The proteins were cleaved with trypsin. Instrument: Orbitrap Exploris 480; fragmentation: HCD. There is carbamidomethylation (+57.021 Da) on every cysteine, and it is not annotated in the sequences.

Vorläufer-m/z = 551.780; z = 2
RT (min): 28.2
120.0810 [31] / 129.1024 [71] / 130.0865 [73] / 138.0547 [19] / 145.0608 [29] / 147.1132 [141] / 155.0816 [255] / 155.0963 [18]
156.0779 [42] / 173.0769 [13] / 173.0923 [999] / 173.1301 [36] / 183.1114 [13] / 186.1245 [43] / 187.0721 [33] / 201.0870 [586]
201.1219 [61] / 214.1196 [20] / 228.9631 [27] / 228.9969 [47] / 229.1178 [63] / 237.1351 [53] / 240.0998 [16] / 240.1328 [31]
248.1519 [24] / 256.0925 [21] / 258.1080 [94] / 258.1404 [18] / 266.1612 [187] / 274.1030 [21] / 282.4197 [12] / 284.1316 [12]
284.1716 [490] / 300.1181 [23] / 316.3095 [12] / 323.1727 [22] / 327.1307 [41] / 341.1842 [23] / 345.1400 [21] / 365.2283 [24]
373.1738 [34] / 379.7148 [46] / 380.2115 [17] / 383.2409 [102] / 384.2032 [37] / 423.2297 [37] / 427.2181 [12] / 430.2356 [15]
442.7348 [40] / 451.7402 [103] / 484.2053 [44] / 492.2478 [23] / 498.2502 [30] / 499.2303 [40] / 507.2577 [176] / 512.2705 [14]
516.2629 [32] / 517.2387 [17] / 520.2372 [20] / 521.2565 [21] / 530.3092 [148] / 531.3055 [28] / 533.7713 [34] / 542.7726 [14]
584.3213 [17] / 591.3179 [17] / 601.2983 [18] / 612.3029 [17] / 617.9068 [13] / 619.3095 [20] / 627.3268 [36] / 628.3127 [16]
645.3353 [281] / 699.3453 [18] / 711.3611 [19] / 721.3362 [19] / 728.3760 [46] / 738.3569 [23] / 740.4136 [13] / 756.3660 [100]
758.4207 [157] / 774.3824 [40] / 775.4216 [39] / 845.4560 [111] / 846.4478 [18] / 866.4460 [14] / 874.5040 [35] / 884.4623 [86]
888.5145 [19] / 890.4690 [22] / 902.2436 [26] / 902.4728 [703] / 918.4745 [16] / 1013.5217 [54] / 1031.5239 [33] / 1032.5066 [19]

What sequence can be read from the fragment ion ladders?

The precursor ion (m/z 551.780, charge 2+) has a neutral mass of 1101.545 Da.

y fragments, read from the C-terminus, starting with one water and one proton (19.018):
y1 147.1132: +128.0954 = K
y2 284.1716: +137.0584 = H
y3 383.2409: +99.0693 = V
y4 530.3092: +147.0683 = F
y5 645.3353: +115.0261 = D
y6 758.4207: +113.0854 = L/I
y7 845.4560: +87.0353 = S
y8 902.4728: +57.0168 = G
y9 1031.5239: +129.0511 = E
Step from the final y ion to the whole peptide (MH+): 71.03 = A

b series, reading in from the N-terminus, initial value a proton (1.007):
b2 201.0870: +200.0797 = possibly A + E
b3 258.1080: +57.0210 = G
b4 345.1400: +87.0320 = S

The matched peptide reads AEGSLDFVHK and has a calculated mass of 1101.545 Da. The mass differences alone cannot distinguish L from I.

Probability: 99%
Interpreted peaks: F immonium (120.0810); y(1)-18 (129.1024); y(1)-17 (130.0865); int GS (145.0608); y(1) (147.1132); a(2) (173.0923); int SL-28 (173.1301); int SL-18 (183.1114); int EG (187.0721); b(2) (201.0870); int SL (201.1219); int LD (229.1178); int VH (237.1351); b(3)-18 (240.0998); int EGS-18 (256.0925); b(3) (258.1080); y(2)-18 (266.1612); int EGS (274.1030); y(2) (284.1716); y(5)(2+) (323.1727); b(4)-18 (327.1307); b(4) (345.1400); y(3)-18 (365.2283); int GSLD (373.1738); y(6)(2+) (379.7148); y(3) (383.2409); int FVH (384.2032); y(7)(2+) (423.2297); y(8)-18(2+) (442.7348); y(8)(2+) (451.7402); int DFVH (499.2303); y(9)-18(2+) (507.2577); y(9)(2+) (516.2629); y(4) (530.3092); p-18(2+) (542.7726); y(5)-18 (627.3268); y(5)-17 (628.3127); y(5) (645.3353); y(6)-18 (740.4136); y(6) (758.4207); y(7) (845.4560); y(8)-18 (884.4623); y(8) (902.4728); y(9) (1031.5239)